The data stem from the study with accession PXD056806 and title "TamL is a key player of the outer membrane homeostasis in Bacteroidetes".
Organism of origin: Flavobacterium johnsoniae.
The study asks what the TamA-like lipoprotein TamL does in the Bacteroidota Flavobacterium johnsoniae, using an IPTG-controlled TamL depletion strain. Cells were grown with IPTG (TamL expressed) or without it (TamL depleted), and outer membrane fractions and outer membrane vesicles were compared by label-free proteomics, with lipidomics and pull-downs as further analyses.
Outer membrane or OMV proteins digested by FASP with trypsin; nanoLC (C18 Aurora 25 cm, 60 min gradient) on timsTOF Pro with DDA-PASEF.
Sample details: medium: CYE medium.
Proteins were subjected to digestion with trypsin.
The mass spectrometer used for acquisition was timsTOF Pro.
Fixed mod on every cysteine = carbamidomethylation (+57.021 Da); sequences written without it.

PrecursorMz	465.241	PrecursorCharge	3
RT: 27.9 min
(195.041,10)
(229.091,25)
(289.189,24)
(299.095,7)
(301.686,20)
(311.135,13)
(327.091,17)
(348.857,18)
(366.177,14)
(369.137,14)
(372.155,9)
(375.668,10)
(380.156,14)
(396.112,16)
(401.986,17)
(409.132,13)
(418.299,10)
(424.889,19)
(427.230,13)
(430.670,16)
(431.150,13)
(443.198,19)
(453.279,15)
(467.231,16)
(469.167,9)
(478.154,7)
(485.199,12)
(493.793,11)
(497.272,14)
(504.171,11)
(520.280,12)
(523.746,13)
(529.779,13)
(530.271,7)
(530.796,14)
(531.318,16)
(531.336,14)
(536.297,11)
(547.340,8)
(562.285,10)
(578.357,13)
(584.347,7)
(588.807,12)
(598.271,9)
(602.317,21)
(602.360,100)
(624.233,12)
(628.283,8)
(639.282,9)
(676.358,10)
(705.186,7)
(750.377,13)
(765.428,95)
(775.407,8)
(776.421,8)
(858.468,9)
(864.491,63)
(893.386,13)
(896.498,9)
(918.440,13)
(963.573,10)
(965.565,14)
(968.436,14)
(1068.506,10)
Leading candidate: SDNNVVYADIKR, probable, 90%
Modified residues: none | Chemical formula: C59H96N18O21 | Share of listed intensity explained: 35% | Bond coverage: 5 of 11 | Order not shown by the fragments: S1-N4, D9-R12
Ion assignments: 299.095 is b3-H2O | 301.686 is y5^2 | 427.230 is int NNVV | 431.150 is b4 | 530.796 is y9-NH3^2 | 531.318 is y4 | 584.347 is y5-H2O | 602.360 is y5 | 765.428 is y6 | 864.491 is y7 | 963.573 is y8